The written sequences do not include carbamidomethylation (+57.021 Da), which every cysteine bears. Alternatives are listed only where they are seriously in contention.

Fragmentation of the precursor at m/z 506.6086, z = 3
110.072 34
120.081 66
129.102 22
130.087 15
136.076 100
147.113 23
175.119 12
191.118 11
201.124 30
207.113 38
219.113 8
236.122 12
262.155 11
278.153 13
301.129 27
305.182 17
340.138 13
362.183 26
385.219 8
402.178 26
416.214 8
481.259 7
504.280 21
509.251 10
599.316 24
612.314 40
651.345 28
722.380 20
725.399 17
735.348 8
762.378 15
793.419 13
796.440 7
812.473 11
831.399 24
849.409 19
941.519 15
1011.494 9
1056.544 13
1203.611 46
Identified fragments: imm. H at 110.072, imm. F at 120.081, y1-H2O at 129.102, y1-NH3 at 130.087, imm. Y at 136.076, y1 at 147.113, AF-CO internal at 191.118, y2-NH3 at 201.124, AF internal at 219.113, b2 at 301.129, y3 at 305.182, b3 at 402.178, y4-NH3 at 416.214, y5 at 504.280, b5 at 612.314, y6 at 651.345, y7 at 722.380, b6 at 725.399, y8 at 793.419, b7 at 796.440
First choice: HYTPLLAAFAQSAK
Match confidence: 99%
Mods: none
Elemental formula: C71H108N18O19
Precursor mass error: +0.1 ppm
Matched intensity: 62%
Bond coverage: 9 of 13
Measured neutral mass: 1516.804 Da
Order not fixed by the main ion series: H1-Y2, P4-L5, A10-Q11, S12-A13

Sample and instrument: Organisms in this study: Spodoptera frugiperda and Trichoplusia ni. The protein sample was treated with trypsin for digestion. Fragment peaks have been charge-reduced to 1+ wherever their charge could be determined.